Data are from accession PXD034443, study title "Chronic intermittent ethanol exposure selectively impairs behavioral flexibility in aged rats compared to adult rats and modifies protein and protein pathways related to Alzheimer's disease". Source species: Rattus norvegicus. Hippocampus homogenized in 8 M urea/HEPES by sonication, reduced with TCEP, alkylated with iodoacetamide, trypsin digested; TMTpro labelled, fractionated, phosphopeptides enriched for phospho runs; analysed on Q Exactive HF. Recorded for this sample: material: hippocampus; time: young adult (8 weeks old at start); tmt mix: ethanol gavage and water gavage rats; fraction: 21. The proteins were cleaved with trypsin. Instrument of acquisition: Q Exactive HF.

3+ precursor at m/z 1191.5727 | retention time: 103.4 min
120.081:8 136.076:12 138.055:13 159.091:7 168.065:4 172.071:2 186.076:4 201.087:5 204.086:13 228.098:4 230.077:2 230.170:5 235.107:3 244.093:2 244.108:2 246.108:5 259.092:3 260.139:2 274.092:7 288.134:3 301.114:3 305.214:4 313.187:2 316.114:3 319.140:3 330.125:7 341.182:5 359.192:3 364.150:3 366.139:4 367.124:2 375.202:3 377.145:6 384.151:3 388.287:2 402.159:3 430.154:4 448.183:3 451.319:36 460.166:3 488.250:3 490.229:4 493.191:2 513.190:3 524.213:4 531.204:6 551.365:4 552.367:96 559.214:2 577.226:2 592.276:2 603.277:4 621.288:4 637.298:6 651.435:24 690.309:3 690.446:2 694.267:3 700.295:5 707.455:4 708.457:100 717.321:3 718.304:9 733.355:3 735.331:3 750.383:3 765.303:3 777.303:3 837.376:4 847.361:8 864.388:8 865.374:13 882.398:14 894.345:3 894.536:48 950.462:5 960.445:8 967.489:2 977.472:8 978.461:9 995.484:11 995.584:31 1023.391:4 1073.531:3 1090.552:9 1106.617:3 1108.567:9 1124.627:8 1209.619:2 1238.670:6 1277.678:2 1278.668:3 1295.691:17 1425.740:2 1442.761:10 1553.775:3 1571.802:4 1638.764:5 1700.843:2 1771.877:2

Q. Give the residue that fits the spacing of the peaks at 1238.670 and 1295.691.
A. A gap of 57.021 fits glycine (G), residue mass 57.021.

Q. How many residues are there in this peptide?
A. 29 residues long.

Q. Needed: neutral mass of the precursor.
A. 3571.696 Da; that is (m/z − 1.00728) times 3.

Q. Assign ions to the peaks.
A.
y1 +K[TMTpro]: 451.319
y2 +T: 552.367
y3 +V: 651.435
y4 +G: 708.457
y5 +W: 894.536
y6 +T: 995.584
y7 +E: 1124.627
y8 +N: 1238.670
y9 +G: 1295.691
y10 +F: 1442.761
y11 +E: 1571.802
y12 +E: 1700.843
y13 +A: 1771.877
b3 +SGT: 246.108
b4 +I: 359.192
b6 +FD: 621.288
b7 +N: 735.331
b8 +F: 882.398
b9 +L: 995.484
b10 +I: 1108.567
b11 +T: 1209.619
b15: 1638.764
y4-H2O: 690.446
y7-H2O: 1106.617
y9-H2O: 1277.678
y9-NH3: 1278.668
y10-NH3: 1425.740
b3-H2O: 228.098
b4-H2O: 341.182
b5-H2O: 488.250
b6-H2O: 603.277
b7-H2O: 717.321
b7-NH3: 718.304
b8-H2O: 864.388
b8-NH3: 865.374
b9-H2O: 977.472
b9-NH3: 978.461
b10-H2O: 1090.552
a9: 967.489
internal GN: 172.071
internal EA: 201.087
internal DN: 230.077
internal AY: 235.107
internal NE: 244.093
internal WG: 244.108
internal EE: 259.092
internal TW-CO: 260.139
internal TW: 288.134
internal GNE: 301.114
internal DEA: 316.114
internal FGN: 319.140
internal EAY: 364.150
internal NFL: 375.202
internal FDN: 377.145
internal GNET: 402.159
internal NDEA: 430.154
internal EFGN: 448.183
internal TNDE: 460.166
internal IFDN: 490.229
internal YAEE: 493.191
internal FDNF: 524.213
F immonium: 120.081
Y immonium: 136.076
W immonium: 159.091
whole tag: 305.214

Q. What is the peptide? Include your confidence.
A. SGTIFDNFLITNDEAYAEEFGNETWGVTK[TMTpro] (firm, 99%)

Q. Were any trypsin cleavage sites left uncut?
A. The peptide contains none.

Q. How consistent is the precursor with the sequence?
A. By calculation the m/z is 1191.5725, which means an error of +0.2 ppm.

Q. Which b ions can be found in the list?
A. b3, b4, b6, b7, b8, b9, b10, b11 and b15.